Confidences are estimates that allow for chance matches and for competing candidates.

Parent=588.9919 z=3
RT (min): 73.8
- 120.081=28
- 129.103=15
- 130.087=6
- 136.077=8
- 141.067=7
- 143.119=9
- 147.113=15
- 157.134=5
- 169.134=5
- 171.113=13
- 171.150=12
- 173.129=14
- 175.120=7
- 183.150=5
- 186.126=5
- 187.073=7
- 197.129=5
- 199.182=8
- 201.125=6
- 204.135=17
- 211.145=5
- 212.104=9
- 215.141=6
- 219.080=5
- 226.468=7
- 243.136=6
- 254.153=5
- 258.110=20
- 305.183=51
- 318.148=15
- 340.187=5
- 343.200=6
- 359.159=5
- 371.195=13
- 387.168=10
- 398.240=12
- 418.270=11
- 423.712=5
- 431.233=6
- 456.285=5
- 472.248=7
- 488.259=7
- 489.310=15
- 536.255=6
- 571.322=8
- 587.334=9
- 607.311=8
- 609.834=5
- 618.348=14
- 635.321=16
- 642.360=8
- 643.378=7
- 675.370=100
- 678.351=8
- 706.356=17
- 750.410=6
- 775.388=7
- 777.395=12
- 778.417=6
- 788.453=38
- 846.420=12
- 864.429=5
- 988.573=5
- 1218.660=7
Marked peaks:
m/z 120.081: imm F
m/z 129.103: y1-H2O
m/z 130.087: y1-NH3
m/z 143.119: a2
m/z 147.113: y1
m/z 171.113: b2
m/z 186.126: y2-H2O
m/z 187.073: int. GE
m/z 197.129: int. IT-H2O
m/z 201.125: y4-NH3++
m/z 204.135: y2
m/z 215.141: int. IT
m/z 219.080: int. AM(ox)
m/z 254.153: b3-CH4SO
m/z 258.110: int. GEA
m/z 305.183: y3
m/z 318.148: b3
m/z 343.200: int. AASL
m/z 371.195: int. LGEA
m/z 418.270: y4
m/z 431.233: b4
m/z 488.259: b5
m/z 489.310: y5
m/z 571.322: b6-CH4SO
m/z 618.348: y6
m/z 635.321: b6
m/z 642.360: b7-CH4SO
m/z 675.370: y7
m/z 706.356: b7
m/z 777.395: b8
m/z 788.453: y8
m/z 846.420: b9-H2O
m/z 864.429: b9
m/z 988.573: y10
Interpretation: VAM(ox)IGFAASLLGEAITGK
Confidence in the match: medium, 70%
Runners-up: VAM(ox)IGFAASILGEAITGK - very low, 30%

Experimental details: The digestion used trypsin. Note that fragmentation was by HCD.